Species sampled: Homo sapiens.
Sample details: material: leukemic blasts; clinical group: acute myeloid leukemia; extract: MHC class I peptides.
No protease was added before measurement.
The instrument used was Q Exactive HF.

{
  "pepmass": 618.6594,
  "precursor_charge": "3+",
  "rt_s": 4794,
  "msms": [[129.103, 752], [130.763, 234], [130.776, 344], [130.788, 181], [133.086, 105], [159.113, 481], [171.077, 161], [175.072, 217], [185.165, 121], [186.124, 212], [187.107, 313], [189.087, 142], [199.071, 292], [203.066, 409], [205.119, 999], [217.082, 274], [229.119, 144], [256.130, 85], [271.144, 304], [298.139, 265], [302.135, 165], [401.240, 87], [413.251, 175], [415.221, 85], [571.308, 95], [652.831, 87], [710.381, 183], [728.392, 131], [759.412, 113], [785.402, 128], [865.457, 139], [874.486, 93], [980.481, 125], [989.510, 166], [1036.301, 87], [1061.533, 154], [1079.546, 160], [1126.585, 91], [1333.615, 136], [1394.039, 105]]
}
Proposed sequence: ESVGKGAVHDVKDVLDSV
Reliability: high
Mass error: +1.8 ppm; Matched intensity: 58%; Bonds covered: 6 of 17; Species: Homo sapiens; Stretches of unproven order: E1-S2, V3-V8, K12-D16, S17-V18
Peak annotations:
- 175.072: internal-DS-CO
- 186.124: internal-GK
- 187.107: y2-H2O
- 189.087: a2
- 199.071: b2-H2O
- 203.066: internal-DS
- 205.119: y2
- 217.082: b2
- 229.119: internal-LD
- 298.139: b3-H2O
- 302.135: y3-H2O
- 415.221: y4-H2O
- 652.831: b13-H2O(2+)
- 710.381: b8-H2O
- 728.392: b8
- 759.412: b15-NH3(2+)
- 865.457: b9
- 874.486: y8
- 980.481: b10
- 989.510: y9
- 1061.533: b11-H2O
- 1079.546: b11
- 1126.585: y10